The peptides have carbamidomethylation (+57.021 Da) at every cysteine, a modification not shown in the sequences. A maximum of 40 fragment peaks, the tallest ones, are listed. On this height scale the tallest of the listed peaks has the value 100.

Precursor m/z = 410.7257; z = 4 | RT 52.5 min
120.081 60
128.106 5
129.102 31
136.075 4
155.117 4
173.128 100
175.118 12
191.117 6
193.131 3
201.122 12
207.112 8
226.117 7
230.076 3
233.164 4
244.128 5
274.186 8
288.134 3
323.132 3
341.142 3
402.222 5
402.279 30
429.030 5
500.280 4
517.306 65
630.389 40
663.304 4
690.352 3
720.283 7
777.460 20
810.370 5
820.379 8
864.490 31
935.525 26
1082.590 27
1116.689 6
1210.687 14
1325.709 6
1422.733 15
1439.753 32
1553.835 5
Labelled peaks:
mz,ion
175.118,y(1)
274.186,y(2)
402.279,y(3)
517.306,y(4)
630.389,y(5)
777.460,y(6)
864.490,y(7)
935.525,y(8)
1082.590,y(9)
1210.687,y(10)
1325.709,y(11)
1439.753,y(12)
201.122,b(2)
193.131,y(3)-17^2
500.280,y(4)-17
1422.733,y(12)-17
173.128,a(2)
230.076,ND internal
244.128,DK internal
120.081,imm. F
Peptide call: SLNDKFASFIDKVR
Assignment confidence: secure
Molecular formula: C74H118N20O22 | Theoretical neutral mass: 1638.8730 Da | Precursor error: +0.4 ppm | Intensity explained: 80% | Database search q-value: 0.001 | Order not fixed by the main ion series: S1-L2

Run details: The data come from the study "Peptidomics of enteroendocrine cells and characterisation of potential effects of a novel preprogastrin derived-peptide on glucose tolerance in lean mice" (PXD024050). The sample was taken from Mus musculus. Keep in mind that nobody digested this sample with a protease before measuring it. The mass spectrometer was Q Exactive.